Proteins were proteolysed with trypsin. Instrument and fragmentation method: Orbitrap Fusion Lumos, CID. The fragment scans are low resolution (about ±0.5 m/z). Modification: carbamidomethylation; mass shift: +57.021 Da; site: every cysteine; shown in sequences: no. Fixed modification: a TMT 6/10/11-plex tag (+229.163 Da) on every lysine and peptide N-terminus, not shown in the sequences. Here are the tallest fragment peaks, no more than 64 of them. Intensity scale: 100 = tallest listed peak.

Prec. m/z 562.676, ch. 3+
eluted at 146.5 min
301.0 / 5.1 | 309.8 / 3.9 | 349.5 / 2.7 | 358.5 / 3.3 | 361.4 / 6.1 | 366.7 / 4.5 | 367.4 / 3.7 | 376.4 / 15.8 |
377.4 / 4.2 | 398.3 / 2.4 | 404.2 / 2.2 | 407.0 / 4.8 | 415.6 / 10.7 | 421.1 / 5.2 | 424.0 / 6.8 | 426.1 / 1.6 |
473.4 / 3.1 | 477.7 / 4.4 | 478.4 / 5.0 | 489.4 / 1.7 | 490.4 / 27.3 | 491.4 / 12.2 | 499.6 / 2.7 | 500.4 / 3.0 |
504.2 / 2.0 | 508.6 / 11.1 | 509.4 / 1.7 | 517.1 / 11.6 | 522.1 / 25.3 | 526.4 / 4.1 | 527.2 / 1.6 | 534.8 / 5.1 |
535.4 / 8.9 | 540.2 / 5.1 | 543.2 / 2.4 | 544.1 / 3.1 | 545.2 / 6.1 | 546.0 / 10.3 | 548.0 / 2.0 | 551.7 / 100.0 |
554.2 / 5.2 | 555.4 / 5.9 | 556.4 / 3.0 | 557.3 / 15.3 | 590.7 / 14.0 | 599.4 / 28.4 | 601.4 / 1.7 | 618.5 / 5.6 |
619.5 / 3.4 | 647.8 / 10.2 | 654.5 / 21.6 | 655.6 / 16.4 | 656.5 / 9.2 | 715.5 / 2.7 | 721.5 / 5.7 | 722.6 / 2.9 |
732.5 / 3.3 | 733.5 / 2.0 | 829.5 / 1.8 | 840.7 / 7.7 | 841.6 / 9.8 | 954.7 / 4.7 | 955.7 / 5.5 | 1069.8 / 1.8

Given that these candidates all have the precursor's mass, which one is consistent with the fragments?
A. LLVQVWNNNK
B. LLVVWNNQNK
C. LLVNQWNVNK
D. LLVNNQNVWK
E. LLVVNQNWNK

Candidate B, LLVVWNNQNK. Matched b and y fragment ions: 3 for A, 12 for B, 4 for C, 3 for D and 5 for E.

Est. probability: 99%
Identified fragments: y2 (490.4); b4 (654.5); y1 (376.4); y2 M+1 (491.4); y6++ (517.1); b5 (840.7); y5++ (424.0); b3 (555.4); y3 (618.5); b6 (954.7); y1 M+1 (377.4); y3++ (309.8); y4 (732.5); y4-NH3 (715.5); y4 M+1 (733.5)